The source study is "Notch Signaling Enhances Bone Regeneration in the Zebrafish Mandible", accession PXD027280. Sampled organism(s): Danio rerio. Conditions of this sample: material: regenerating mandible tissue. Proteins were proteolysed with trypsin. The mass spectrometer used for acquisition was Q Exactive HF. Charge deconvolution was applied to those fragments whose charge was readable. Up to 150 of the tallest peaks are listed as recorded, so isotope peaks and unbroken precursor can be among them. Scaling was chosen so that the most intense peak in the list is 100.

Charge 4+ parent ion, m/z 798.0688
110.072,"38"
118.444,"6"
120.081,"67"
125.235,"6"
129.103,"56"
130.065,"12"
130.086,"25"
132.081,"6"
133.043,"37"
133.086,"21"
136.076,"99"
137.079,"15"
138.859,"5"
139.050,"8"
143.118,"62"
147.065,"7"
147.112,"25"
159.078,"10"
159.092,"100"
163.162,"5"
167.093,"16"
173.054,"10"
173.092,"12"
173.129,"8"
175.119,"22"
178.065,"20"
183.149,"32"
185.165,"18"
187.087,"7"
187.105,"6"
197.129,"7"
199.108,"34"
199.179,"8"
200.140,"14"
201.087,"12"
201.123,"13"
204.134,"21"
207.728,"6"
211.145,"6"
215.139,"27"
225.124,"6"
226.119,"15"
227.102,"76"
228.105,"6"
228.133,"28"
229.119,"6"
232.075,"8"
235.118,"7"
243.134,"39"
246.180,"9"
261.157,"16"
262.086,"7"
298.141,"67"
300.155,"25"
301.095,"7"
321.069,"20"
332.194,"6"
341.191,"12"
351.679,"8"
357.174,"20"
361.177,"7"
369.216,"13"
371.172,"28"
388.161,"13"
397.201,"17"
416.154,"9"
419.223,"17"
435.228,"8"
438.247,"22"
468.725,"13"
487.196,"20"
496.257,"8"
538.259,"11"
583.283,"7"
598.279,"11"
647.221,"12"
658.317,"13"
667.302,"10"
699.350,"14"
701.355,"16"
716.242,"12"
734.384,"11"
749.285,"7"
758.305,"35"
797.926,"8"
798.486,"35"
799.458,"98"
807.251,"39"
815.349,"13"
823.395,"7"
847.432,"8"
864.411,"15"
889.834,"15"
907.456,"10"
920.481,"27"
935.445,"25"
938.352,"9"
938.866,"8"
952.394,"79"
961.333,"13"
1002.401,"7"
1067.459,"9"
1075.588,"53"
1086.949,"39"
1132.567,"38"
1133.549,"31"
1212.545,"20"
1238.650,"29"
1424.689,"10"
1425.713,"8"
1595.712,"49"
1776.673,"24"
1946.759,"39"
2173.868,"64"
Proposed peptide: DGGWAC(cam)C(cam)PLPEAVC(cam)C(cam)EDFIH(cam)C(cam)C(cam)PHGK, probable, 90%
Mods: carbamidomethylation on C6, carbamidomethylation on C7, carbamidomethylation on C14, carbamidomethylation on C15, carbamidomethylation on H20, carbamidomethylation on C21 and carbamidomethylation on C22; Chemical formula: C132H193N39O42S6; Intensity explained: 36%; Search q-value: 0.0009; Source protein: Granulin a isoform X1 (grna, A0A8M3B8B0); Species: Danio rerio; Precursor neutral mass: 3188.246 Da; Order not fixed by the main ion series: D1-G2, G3-W4, P8-L9, P10-E11, A12-V13, C14-D17, F18-I19
What each peak is: 110.072 immonium H, 120.081 immonium F, 129.103 y1-H2O+, 130.086 y1-NH3+, 133.043 immonium C(cam), 147.112 y1+, 159.092 immonium W, 173.054 b2+, 187.105 y2-NH3+, 204.134 y2+, 298.141 internal PEA, 300.155 internal EAV, 341.191 y3+, 371.172 internal C(cam)PL, 388.161 a4+, 416.154 b4+, 438.247 y4+, 487.196 b5+, 598.279 y5+, 647.221 b6+, 758.305 y6+, 807.251 b7+, 952.394 y7+, 1086.949 y17++, 1212.545 y9+, 1776.673 y13+, 1946.759 y15+